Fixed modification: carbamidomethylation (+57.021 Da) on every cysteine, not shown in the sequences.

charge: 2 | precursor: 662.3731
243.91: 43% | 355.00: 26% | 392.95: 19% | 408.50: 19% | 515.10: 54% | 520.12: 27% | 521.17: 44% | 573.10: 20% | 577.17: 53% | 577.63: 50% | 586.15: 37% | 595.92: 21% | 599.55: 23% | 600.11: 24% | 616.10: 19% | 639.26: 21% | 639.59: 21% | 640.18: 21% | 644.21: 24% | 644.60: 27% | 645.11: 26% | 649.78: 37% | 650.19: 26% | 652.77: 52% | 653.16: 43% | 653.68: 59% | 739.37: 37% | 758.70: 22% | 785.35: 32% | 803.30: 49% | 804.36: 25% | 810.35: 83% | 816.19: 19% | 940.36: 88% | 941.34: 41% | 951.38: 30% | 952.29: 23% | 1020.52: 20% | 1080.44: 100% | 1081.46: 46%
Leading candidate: GLNVHFGLIEPK - 99%
Modifications: none
Chemical formula: C62H98N16O16
Intensity explained: 48%
Bond coverage: 6 of 11
Peptide ends: one end was not made by the enzyme
Order not shown by the fragments: G1-L2, F6-I9, P11-K12
Peak labels: 243.91 = y2, 520.12 = y9++, 521.17 = b5, 577.17 = y10++, 639.26 = y6-NH3, 640.18 = a6, 650.19 = b6-H2O, 653.68 = prec-H2O++, 803.30 = y7, 804.36 = y7 isotope, 940.36 = y8, 941.34 = y8 isotope, 951.38 = b9, 952.29 = b9 isotope, 1080.44 = b10, 1081.46 = b10 isotope

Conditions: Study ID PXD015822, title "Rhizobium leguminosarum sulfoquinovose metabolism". The biological material was derived from Rhizobium cf. leguminosarum. Sample conditions: material: whole cell lysate; treatment: sulfoquinovose. Protease: trypsin. For these measurements the instrument was LTQ Orbitrap Elite and fragmentation was done by CID. MS2 resolution: low (0.5 m/z tolerance).